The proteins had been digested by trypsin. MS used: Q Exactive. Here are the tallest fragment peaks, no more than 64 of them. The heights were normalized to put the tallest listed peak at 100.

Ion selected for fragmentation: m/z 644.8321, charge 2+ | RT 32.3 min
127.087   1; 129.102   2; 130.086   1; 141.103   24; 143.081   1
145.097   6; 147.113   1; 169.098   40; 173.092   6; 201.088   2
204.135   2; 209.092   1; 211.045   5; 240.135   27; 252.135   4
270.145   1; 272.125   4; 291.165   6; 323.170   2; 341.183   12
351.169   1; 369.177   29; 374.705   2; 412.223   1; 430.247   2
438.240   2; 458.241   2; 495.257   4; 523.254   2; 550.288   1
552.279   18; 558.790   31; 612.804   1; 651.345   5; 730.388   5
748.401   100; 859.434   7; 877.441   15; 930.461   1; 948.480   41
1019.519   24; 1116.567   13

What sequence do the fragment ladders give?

The precursor at m/z 644.8321, charge 2+, has a neutral mass of 1287.650 Da.

y ions, from the C-terminus, starting at water plus a proton (19.018):
y1 147.113: +128.095 = K
y2 204.135: +57.022 = G
y3 291.165: +87.030 = S
y4 438.240: +147.075 = F
y5 495.257: +57.017 = G
y6 552.279: +57.022 = G
y7 651.345: +99.066 = V
y8 748.401: +97.056 = P
y9 877.441: +129.040 = E
y10 948.480: +71.039 = A
y11 1019.519: +71.039 = A
y12 1116.567: +97.048 = P
Subtracting the last y ion from MH+: 172.09 = maybe A + T; order not shown

Stepping through the b ions from the N-terminus, beginning from a proton (1.007):
b2 173.092: +172.085 = maybe A + T; order not shown
b3 270.145: +97.053 = P
b4 341.183: +71.038 = A
b5 412.223: +71.040 = A

Putting the steps together: {172.085}PAAEPVGGFSGK. This is not a full sequence.

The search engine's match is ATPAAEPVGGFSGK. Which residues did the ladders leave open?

172.085 Da is AT, whose residues add up to 172.085.
Its calculated mass is 1287.646 Da, and the precursor gives 1287.650.

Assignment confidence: 0.99
Marked peaks:
147.113 → y1
204.135 → y2
291.165 → y3
438.240 → y4
495.257 → y5
552.279 → y6
651.345 → y7
748.401 → y8
374.705 → y8++
877.441 → y9
948.480 → y10
1019.519 → y11
1116.567 → y12
558.790 → y12++
173.092 → b2
270.145 → b3
341.183 → b4
412.223 → b5
129.102 → y1-H2O
130.086 → y1-NH3
730.388 → y8-H2O
859.434 → y9-H2O
930.461 → y10-H2O
252.135 → b3-H2O
323.170 → b4-H2O
523.254 → b6-H2O
145.097 → a2
141.103 → int PA-CO
143.081 → int AA
169.098 → int PA
201.088 → int AE
240.135 → int PAA
272.125 → int AAE
369.177 → int PAAE
458.241 → int PVGGF